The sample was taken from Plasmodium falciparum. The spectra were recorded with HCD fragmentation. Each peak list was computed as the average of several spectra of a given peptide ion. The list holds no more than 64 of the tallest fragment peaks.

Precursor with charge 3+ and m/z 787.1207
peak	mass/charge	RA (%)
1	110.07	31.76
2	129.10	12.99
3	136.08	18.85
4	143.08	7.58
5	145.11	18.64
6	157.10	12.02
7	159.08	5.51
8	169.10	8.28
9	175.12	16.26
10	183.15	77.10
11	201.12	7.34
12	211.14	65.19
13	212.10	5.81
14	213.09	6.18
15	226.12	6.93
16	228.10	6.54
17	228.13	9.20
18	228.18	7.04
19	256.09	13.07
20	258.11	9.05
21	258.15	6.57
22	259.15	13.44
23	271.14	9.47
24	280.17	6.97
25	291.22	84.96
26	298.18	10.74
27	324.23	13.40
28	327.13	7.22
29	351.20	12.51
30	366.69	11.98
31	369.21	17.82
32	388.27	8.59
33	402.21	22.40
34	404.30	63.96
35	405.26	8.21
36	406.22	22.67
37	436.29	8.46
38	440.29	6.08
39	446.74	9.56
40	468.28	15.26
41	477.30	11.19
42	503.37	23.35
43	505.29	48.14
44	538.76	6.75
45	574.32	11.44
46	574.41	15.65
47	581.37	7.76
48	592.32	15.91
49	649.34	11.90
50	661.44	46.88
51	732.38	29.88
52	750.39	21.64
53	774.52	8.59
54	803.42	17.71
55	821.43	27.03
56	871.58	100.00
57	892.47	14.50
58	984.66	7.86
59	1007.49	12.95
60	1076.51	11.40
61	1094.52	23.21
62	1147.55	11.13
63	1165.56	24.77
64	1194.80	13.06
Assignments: y7 = 871.58 | y1 = 291.22 | int. PI-CO = 183.15 | int. PI = 211.14 | y2 = 404.30 | b3 = 505.29 | y5 = 661.44 | b6-H2O = 732.38 | b7 = 821.43 | b11 = 1165.56 | y3 = 503.37 | b10 = 1094.52 | b2 = 406.22 | b6 = 750.39 | cleaved tag = 145.11 | int. SAPI = 369.21 | b7-H2O = 803.42 | b4 = 592.32 | y4 = 574.41 | int. PISAV = 468.28 | b8 = 892.47 | b1 = 259.15 | int. PII = 324.23 | y10 = 1194.80 | b9 = 1007.49 | b5 = 649.34 | b4-H2O = 574.32 | b10-H2O = 1076.51 | a3 = 477.30 | b11-H2O = 1147.55 | int. PIS = 298.18 | int. AAD = 258.11 | y6 = 774.52 | y7²⁺ = 436.29 | int. AP = 169.10 | y8 = 984.66 | int. PISAVL = 581.37 | int. AA = 143.08 | int. IS = 201.12 | int. PIS-H2O = 280.17 | int. SAV = 258.15 | int. GT = 159.08
Candidate sequences:
- (itraq4)-NFVSGTAADSAPIIPISAVLK(itraq4) [99%]
Modified residues: an iTRAQ 4-plex tag on the N-terminus and an iTRAQ 4-plex tag on K21 | Molecular formula: C102[13C]6H179N25[15N]2O31 | Calculated monoisotopic mass: 2358.3402 Da | Order not fixed by the main ion series: P12-I13